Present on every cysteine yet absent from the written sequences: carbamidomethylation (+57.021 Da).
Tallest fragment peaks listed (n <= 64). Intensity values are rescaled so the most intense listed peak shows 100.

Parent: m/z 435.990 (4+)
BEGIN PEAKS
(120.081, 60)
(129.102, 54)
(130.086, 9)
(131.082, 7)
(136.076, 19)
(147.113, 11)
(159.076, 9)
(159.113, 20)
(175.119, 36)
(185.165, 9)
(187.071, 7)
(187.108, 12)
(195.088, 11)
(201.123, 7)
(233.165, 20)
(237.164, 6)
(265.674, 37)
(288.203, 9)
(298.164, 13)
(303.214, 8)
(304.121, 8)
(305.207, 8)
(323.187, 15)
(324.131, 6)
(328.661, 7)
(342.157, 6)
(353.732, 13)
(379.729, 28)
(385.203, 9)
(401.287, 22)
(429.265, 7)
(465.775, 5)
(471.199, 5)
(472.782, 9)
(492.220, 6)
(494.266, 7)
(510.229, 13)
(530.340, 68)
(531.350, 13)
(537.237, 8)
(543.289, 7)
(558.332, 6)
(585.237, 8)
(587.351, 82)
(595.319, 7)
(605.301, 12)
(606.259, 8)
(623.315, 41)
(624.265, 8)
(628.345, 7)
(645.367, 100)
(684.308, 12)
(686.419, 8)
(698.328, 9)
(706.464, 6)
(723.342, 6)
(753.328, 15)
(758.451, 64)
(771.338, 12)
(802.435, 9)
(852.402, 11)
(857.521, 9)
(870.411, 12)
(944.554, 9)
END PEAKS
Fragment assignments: 175.12 = y1 | 303.21 = y2 | 237.16 = y4²⁺ | 530.34 = y5 | 265.67 = y5²⁺ | 645.37 = y6 | 323.19 = y6²⁺ | 758.45 = y7 | 379.73 = y7²⁺ | 857.52 = y8 | 429.27 = y8²⁺ | 944.55 = y9 | 472.78 = y9²⁺ | 494.27 = y14³⁺ | 543.29 = y15³⁺ | 698.33 = b6 | 628.35 = y6-NH3 | 233.17 = a2 | 159.11 = internal-VS-CO | 187.11 = internal-VS | 195.09 = internal-GH | 324.13 = internal-GHE | 342.16 = internal-FGH | 471.20 = internal-FGHE | 120.08 = imm F
Best hit: LFGHENVSVLDGGLKR
Match probability: 99%
Other contenders: none
Molecular formula: C77H125N23O23
Calculated monoisotopic mass: 1739.9319 Da
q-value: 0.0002
Observed mass: 1739.931 Da
Order taken from the database: G3-N6, G13-L14

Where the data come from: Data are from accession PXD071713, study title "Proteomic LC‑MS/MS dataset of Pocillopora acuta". Material from Pocillopora acuta was analysed. Sample conditions: material: whole larvae (pool of 10); time: stage 4 settler. enzyme=trypsin. Recorded with HCD fragmentation (instrument: Q Exactive HF).